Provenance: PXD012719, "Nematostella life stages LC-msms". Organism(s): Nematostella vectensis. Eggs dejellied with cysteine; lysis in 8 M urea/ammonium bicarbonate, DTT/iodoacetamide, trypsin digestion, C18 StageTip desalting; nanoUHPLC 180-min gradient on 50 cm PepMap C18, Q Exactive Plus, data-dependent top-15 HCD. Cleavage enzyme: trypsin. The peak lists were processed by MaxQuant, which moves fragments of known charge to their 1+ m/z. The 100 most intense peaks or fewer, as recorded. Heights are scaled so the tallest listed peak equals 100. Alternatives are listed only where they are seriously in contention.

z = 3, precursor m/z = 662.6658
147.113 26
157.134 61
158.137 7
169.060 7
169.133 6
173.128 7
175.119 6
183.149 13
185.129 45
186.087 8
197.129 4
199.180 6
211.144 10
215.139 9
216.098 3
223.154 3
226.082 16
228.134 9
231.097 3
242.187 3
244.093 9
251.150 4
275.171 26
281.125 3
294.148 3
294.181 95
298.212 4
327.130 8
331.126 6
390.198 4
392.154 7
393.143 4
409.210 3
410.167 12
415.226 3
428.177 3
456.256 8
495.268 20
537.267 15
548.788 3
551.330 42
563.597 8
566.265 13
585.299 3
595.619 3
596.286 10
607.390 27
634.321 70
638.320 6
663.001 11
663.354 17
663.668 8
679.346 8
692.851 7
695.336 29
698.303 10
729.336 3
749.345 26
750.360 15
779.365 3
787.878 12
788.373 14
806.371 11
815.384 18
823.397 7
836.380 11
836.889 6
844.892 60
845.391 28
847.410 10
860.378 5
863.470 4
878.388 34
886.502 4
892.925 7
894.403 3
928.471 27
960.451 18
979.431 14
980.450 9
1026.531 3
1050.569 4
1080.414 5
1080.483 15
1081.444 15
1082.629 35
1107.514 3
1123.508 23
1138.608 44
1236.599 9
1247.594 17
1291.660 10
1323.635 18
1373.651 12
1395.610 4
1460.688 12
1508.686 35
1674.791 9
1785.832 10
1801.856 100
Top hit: ALLNNSHLYHQASGADFK (confidence 99%)
Modifications: none
Formula: C88H132N26O27
Calculated mass: 1984.9755 Da
Bonds covered: 14 of 17
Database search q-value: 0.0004
Source protein: Dihydrolipoyl dehydrogenase (NEMVEDRAFT_v1g177276, A7RFT6)
Neutral mass: 1984.976 Da
Matched peaks:
* 147.11 = y1
* 157.13 = a2
* 158.14 = a2+i
* 185.13 = b2
* 216.10 = int. ASG
* 223.15 = int. HL-CO
* 228.13 = int. LN
* 244.09 = int. GAD
* 251.15 = int. HL
* 294.18 = y2
* 298.21 = b3
* 331.13 = int. SGAD
* 409.21 = y3
* 537.27 = y5
* 563.60 = y15^3
* 695.34 = y7
* 779.37 = y14-NH3^2
* 787.88 = y14^2
* 788.37 = y14^2+i
* 806.37 = y8-NH3
* 823.40 = y8
* 836.38 = y15-NH3^2
* 836.89 = y15-NH3^2+i
* 844.89 = y15^2
* 845.39 = y15^2+i
* 863.47 = b8
* 892.93 = y16-NH3^2
* 960.45 = y9
* 1026.53 = b9
* 1123.51 = y10
* 1236.60 = y11
* 1291.66 = b11
* 1373.65 = y12
* 1460.69 = y13
* 1674.79 = b16-H2O
* 1801.86 = y16